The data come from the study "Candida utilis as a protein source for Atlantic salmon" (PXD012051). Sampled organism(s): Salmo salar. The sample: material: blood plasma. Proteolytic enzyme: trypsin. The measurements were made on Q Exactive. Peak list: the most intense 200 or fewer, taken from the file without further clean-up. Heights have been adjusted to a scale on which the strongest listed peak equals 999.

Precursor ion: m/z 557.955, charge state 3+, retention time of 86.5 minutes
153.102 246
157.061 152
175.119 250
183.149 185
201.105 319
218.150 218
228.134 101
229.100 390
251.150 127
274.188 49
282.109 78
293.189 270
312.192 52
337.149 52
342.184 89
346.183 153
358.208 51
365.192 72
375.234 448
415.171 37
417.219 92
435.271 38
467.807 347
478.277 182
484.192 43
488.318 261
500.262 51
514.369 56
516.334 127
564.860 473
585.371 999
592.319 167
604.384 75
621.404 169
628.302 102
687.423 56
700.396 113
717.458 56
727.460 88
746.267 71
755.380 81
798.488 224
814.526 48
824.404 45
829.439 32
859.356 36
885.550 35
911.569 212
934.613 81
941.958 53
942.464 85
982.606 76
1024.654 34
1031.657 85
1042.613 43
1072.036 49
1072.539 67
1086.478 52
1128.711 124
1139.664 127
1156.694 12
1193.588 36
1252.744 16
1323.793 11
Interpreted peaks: 175.12 [y1], 274.19 [y2], 375.23 [y3], 488.32 [y4], 585.37 [y5], 293.19 [y5++], 700.40 [y6], 829.44 [y7], 435.27 [b4], 358.21 [y3-NH3], 942.46 [y8-H2O], 312.19 [int. PIT], 365.19 [int. LHN], 415.17 [int. HNY], 478.28 [int. ILHN]
Peptide call: AILHNYMEDPITVR - 0.99
Formula: C74H118N20O22S
Theoretical neutral mass: 1670.8450 Da
Share of listed intensity explained: 34%
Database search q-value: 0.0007
Source protein: LOW QUALITY PROTEIN: complement C3 (LOC106586139, A0A1S3PMF1)
Residues: 838-851
Taxon: Salmo salar
Order not fixed by the main ion series: A1-H4, N5-M7